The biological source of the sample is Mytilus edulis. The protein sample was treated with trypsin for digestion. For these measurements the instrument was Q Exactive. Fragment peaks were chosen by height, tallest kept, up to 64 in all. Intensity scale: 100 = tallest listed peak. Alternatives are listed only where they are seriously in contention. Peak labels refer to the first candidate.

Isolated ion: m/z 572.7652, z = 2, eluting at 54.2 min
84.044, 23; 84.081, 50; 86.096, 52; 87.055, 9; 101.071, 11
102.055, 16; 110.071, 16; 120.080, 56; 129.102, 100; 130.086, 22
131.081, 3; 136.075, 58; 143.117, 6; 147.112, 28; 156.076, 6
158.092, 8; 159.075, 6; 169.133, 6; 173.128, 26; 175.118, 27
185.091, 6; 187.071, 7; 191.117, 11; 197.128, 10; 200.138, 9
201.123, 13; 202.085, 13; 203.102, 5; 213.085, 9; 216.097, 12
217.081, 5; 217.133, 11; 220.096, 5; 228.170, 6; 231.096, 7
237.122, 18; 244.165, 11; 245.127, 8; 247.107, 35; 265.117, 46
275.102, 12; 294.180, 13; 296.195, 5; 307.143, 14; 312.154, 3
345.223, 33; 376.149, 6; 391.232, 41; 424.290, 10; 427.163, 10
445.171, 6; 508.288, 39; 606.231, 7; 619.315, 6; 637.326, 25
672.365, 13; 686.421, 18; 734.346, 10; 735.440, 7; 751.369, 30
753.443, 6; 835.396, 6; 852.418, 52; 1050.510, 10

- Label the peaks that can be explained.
  175.118 -> y1, 345.223 -> y3, 508.288 -> y4, 637.326 -> y5, 751.369 -> y6, 852.418 -> y7, 158.092 -> y1-NH3, 619.315 -> y5-H2O, 734.346 -> y6-NH3, 835.396 -> y7-NH3, 275.102 -> b2-H2O, 376.149 -> b3-H2O, 102.055 -> a1, 265.117 -> a2, 84.044 -> imm E-H2O, 86.096 -> imm L/I, 87.055 -> imm N, 136.075 -> imm Y

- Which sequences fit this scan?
  EYTNEYGIR
Confidence in the match: high

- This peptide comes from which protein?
  CNTNAP2 (MEDL_49520, A0A8S3TT67), residues 131 to 139.

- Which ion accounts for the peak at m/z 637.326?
  m/z 637.326 = y5; the last 5 residues (EYGIR), charge 1+.